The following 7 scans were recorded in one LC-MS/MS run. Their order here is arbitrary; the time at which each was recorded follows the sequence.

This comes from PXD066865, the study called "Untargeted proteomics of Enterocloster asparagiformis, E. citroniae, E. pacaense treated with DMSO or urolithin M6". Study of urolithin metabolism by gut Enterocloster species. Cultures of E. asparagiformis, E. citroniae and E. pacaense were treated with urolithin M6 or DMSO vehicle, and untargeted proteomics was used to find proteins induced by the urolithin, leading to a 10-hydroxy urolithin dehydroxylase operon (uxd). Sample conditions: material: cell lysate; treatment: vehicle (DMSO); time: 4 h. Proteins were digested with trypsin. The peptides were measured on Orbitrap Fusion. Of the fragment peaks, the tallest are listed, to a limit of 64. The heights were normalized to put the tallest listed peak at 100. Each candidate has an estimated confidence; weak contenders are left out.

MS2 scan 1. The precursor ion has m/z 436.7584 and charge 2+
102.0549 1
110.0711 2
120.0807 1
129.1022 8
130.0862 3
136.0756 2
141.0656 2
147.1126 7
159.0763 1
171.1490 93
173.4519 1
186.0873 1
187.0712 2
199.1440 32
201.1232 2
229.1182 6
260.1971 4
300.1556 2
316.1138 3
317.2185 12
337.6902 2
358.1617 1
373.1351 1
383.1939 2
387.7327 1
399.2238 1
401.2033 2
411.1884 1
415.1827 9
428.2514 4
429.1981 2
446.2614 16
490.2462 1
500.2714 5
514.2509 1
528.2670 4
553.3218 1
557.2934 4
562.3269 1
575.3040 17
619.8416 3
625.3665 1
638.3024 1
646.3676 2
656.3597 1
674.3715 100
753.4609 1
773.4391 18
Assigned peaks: 147.1126 = y1, 260.1971 = y2, 317.2185 = y3, 446.2614 = y4, 575.3040 = y5, 674.3715 = y6, 337.6902 = y6(2+), 773.4391 = y7, 199.1440 = b2, 129.1022 = y1-H2O, 130.0862 = y1-NH3, 428.2514 = y4-H2O, 557.2934 = y5-H2O, 656.3597 = y6-H2O, 171.1490 = a2, 159.0763 = EG-CO internal, 187.0712 = EG internal, 201.1232 = VE-CO internal, 229.1182 = VE internal, 300.1556 = EGI internal, 316.1138 = EEG internal, 358.1617 = VEE internal, 415.1827 = VEEG internal, 429.1981 = EEGI internal, 102.0549 = Imm-E
Best match: VVVEEGIK (99%)
Elution time: 51.9 minutes

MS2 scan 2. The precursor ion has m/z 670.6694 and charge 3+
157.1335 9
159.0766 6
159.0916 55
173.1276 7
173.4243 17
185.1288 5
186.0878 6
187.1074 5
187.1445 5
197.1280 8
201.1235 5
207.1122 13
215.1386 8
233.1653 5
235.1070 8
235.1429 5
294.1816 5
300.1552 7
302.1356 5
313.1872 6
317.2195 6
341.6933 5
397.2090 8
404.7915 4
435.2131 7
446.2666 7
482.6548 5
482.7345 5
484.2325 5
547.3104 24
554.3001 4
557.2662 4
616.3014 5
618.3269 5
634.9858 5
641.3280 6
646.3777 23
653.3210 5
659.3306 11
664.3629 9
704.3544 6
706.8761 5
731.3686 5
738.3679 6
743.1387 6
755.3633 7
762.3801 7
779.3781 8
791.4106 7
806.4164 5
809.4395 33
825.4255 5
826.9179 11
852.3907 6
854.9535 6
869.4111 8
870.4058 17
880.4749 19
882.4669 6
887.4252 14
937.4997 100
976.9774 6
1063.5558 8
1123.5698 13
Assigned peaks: 317.2195 = y3, 446.2666 = y4, 547.3104 = y5, 646.3777 = y6, 809.4395 = y7, 880.4749 = y8, 937.4997 = y9, 1123.5698 = y10, 755.3633 = y14(2+), 313.1872 = b3, 659.3306 = b7, 887.4252 = b9, 397.2090 = b4-NH3, 484.2325 = b5-NH3, 554.3001 = b6-H2O, 641.3280 = b7-H2O, 869.4111 = b9-H2O, 870.4058 = b9-NH3, 157.1335 = AL-CO internal, 159.0766 = SA internal, 173.1276 = VT-CO internal, 185.1288 = AL internal, 187.1445 = LT-CO internal, 197.1280 = LT-H2O internal, 201.1235 = VT internal, 207.1122 = AY-CO internal, 215.1386 = LT internal, 235.1070 = AY internal, 300.1552 = EAV internal, 302.1356 = TEA internal, 159.0916 = Imm-W
Best match: QALTSASNNWGAYVTEAVK (99%)
Elution time: 112.0 minutes

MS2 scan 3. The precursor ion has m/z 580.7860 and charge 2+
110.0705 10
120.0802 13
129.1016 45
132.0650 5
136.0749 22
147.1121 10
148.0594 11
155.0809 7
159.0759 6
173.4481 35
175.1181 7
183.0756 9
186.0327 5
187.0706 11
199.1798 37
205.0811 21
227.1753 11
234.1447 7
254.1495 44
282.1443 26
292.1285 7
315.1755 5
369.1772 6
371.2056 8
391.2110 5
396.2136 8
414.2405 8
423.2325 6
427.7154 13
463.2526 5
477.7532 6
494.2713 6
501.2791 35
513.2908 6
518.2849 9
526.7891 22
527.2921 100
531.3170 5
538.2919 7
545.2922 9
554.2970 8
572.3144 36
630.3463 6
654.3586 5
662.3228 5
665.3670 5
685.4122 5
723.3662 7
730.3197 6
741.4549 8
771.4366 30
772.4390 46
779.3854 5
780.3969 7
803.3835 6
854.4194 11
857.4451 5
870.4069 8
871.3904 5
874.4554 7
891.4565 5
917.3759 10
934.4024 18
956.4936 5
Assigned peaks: 148.0594 = y1, 205.0811 = y2, 934.4024 = y7, 227.1753 = b2, 665.3670 = b5, 956.4936 = b7, 187.0706 = y2-H2O, 917.3759 = y7-NH3, 199.1798 = a2, 136.0749 = Imm-Y
Best match: LIKYM[+15.9949]YQGE (98%)
Elution time: 64.0 minutes

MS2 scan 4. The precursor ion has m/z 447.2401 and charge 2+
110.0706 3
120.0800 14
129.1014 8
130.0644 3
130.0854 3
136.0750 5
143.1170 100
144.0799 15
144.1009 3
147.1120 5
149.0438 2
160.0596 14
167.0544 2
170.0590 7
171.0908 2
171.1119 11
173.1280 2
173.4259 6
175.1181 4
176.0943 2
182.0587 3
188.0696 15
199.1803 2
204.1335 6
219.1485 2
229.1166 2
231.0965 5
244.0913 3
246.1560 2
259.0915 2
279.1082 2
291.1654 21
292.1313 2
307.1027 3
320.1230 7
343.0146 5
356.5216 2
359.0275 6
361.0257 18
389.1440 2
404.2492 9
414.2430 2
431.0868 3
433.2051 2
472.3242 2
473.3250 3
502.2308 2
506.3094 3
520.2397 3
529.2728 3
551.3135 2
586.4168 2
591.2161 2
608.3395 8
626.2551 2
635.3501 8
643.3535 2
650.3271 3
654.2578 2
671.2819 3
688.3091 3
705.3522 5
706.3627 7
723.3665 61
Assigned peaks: 147.1120 = y1, 204.1335 = y2, 291.1654 = y3, 404.2492 = y4, 551.3135 = y5, 608.3395 = y6, 723.3665 = y7, 171.1119 = b2, 129.1014 = y1-H2O, 130.0854 = y1-NH3, 705.3522 = y7-H2O, 143.1170 = a2, 229.1166 = ID internal, 320.1230 = DGF internal, 433.2051 = IDGF internal, 120.0800 = Imm-F
Best match: GIDGFLSGK (99%)
Elution time: 80.9 minutes

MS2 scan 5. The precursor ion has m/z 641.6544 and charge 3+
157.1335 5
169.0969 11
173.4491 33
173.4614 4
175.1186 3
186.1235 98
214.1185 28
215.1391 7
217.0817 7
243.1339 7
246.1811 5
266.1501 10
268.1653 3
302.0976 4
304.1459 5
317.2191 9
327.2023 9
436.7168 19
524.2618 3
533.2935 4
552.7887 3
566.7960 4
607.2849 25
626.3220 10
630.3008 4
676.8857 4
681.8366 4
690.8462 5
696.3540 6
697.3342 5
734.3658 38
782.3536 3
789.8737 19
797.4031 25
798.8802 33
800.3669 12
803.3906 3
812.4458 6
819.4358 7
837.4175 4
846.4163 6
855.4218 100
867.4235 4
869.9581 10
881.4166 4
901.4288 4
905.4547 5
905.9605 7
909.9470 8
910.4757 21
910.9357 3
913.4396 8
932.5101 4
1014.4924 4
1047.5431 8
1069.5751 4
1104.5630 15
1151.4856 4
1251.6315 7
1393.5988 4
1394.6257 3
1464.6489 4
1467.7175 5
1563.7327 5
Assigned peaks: 246.1811 = y2, 317.2191 = y3, 533.2935 = y5, 696.3540 = y6, 797.4031 = y7, 910.4757 = y8, 1047.5431 = y9, 1104.5630 = y10, 552.7887 = y10(2+), 1251.6315 = y11, 626.3220 = y11(2+), 690.8462 = y12(2+), 1467.7175 = y13, 734.3658 = y13(2+), 798.8802 = y14(2+), 855.4218 = y15(2+), 214.1185 = b2, 327.2023 = b3, 681.8366 = y12-H2O(2+), 789.8737 = y14-H2O(2+), 846.4163 = y15-H2O(2+), 186.1235 = a2, 215.1391 = IT internal, 217.0817 = ES internal, 243.1339 = LE internal
Best match: NVLESEFGHITYTDAVK (99%)
Elution time: 102.8 minutes

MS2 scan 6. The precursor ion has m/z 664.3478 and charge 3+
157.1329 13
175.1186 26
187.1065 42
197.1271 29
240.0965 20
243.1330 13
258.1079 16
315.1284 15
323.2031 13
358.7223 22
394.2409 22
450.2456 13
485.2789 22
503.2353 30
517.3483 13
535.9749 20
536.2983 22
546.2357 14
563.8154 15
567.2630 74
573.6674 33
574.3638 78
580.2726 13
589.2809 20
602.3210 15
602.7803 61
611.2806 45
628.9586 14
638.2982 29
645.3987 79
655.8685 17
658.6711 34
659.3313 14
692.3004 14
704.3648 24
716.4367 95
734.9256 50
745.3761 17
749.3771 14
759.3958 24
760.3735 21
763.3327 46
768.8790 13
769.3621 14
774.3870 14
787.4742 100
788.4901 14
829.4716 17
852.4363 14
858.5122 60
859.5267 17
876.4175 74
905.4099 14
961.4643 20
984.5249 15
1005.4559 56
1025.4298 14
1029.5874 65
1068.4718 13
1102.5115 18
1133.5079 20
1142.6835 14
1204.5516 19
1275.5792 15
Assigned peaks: 175.1186 = y1, 517.3483 = y4, 574.3638 = y5, 645.3987 = y6, 323.2031 = y6(2+), 716.4367 = y7, 358.7223 = y7(2+), 787.4742 = y8, 394.2409 = y8(2+), 858.5122 = y9, 602.3210 = y17(3+), 258.1079 = b3, 692.3004 = b6, 763.3327 = b7, 876.4175 = b8, 1005.4559 = b9, 503.2353 = b9(2+), 1133.5079 = b10, 567.2630 = b10(2+), 1204.5516 = b11, 602.7803 = b11(2+), 1275.5792 = b12, 638.2982 = b12(2+), 485.2789 = y10-NH3(2+), 240.0965 = b3-H2O, 658.6711 = parent-NH3(3+), 243.1330 = IE internal
Best match: ADADRYAIEQAAAAGLTKR (99%)
Elution time: 83.0 minutes

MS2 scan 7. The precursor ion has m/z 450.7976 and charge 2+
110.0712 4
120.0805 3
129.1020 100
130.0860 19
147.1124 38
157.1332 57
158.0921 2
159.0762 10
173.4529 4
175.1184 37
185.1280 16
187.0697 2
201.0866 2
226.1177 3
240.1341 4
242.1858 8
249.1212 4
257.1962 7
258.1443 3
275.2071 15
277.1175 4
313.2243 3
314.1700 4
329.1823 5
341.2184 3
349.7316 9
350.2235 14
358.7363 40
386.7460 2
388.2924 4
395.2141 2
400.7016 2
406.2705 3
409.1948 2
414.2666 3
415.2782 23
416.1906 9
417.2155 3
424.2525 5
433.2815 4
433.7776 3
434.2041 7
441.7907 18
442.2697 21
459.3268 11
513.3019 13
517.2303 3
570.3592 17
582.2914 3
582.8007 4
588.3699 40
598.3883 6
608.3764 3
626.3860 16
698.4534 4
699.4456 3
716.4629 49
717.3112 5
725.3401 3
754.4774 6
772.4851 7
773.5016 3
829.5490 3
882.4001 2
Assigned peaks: 147.1124 = y1, 275.2071 = y2, 388.2924 = y3, 459.3268 = y4, 588.3699 = y5, 716.4629 = y6, 358.7363 = y6(2+), 829.5490 = y7, 415.2782 = y7(2+), 185.1280 = b2, 313.2243 = b3, 442.2697 = b4, 513.3019 = b5, 626.3860 = b6, 754.4774 = b7, 129.1020 = y1-H2O, 130.0860 = y1-NH3, 257.1962 = y2-H2O, 570.3592 = y5-H2O, 698.4534 = y6-H2O, 349.7316 = y6-H2O(2+), 350.2235 = y6-NH3(2+), 406.2705 = y7-H2O(2+), 424.2525 = b4-H2O, 608.3764 = b6-H2O, 157.1332 = a2, 598.3883 = a6, 441.7907 = parent-H2O(2+), 201.0866 = EA internal, 240.1341 = KE-H2O internal, 242.1858 = LK internal, 258.1443 = KE internal, 314.1700 = EAI internal, 329.1823 = KEA internal
Best match: ALKEAIKK (99%)
Elution time: 21.0 minutes